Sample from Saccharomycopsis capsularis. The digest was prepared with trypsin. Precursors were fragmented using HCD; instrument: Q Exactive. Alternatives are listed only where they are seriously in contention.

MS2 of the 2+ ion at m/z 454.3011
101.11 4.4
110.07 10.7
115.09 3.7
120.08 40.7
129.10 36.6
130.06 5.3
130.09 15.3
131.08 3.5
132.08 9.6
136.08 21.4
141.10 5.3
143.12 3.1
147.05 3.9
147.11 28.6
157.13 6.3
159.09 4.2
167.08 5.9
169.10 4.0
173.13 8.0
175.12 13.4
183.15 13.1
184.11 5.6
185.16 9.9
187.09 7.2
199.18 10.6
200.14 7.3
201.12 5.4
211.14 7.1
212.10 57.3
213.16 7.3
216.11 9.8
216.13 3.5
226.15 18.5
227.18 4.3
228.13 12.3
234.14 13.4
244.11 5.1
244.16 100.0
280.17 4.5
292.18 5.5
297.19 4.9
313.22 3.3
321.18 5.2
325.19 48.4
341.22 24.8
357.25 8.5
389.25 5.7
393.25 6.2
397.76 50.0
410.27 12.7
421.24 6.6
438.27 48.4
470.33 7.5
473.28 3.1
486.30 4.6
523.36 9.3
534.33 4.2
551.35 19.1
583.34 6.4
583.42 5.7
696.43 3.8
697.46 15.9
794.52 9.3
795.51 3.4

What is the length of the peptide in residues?
Residue count: 8.

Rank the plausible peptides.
{"IPNILIPK": 0.99}

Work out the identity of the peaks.
101.11 is immonium K; 129.10 is y1-H2O; 130.09 is y1-NH3; 147.11 is y1; 183.15 is a2; 184.11 is int(PN-CO); 199.18 is int(IL-CO); 200.14 is int(NI-CO); 211.14 is b2; 212.10 is int(PN); 226.15 is y2-H2O; 227.18 is int(IL); 228.13 is int(NI); 244.16 is y2; 297.19 is a3; 325.19 is b3; 341.22 is int(NIL); 357.25 is y3; 389.25 is y7-NH3²⁺; 397.76 is y7²⁺; 410.27 is a4; 421.24 is b4-NH3; 438.27 is b4; 470.33 is y4; 523.36 is a5; 534.33 is b5-NH3; 551.35 is b5; 583.42 is y5; 697.46 is y6; 794.52 is y7

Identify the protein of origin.
non-specific serine/threonine protein kinase (DASC09_019850, A0AAV5QI90, Saccharomycopsis crataegensis), residues 257 to 264.

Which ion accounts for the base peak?
The identity of the m/z 244.16 peak is y2: the last 2 residues (PK), charge 1+.